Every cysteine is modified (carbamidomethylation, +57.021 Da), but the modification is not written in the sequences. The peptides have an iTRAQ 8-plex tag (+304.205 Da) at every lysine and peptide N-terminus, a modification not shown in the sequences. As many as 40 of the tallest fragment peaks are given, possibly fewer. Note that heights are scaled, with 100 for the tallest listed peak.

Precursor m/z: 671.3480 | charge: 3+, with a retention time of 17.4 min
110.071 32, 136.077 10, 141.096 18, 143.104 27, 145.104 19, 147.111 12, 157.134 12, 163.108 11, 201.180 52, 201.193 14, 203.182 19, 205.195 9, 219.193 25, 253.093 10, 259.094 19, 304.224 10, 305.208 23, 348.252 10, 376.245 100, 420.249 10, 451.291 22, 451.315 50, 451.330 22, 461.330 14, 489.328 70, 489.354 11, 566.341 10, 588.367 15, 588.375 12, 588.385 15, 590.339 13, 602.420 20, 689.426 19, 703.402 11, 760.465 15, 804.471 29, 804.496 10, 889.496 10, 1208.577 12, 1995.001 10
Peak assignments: y1 (451.315); y2 (588.375); y3 (703.402); y7 (1208.577); b1 (376.245); b2 (489.328); b3 (602.420); b5 (804.471); a1 (348.252); a2 (461.330); int(DH) (253.093); imm H (110.071); cleaved tag (305.208)
Peptide: AIISDFNEDDHK 99%
Elemental formula: C74[13C]14H138N22[15N]2O29 | Bond coverage: 7 of 11 | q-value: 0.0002 | Precursor neutral mass: 2011.022 Da

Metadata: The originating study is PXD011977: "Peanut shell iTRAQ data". Organism of origin: Arachis hypogaea. Sample details: run type: fraction series; material: shell; extract: high-pH reversed-phase peptide fraction; itraq channels: mixed treatment conditions. The peptides come from proteins digested with trypsin. Measurements were performed with TripleTOF 5600 as the instrument.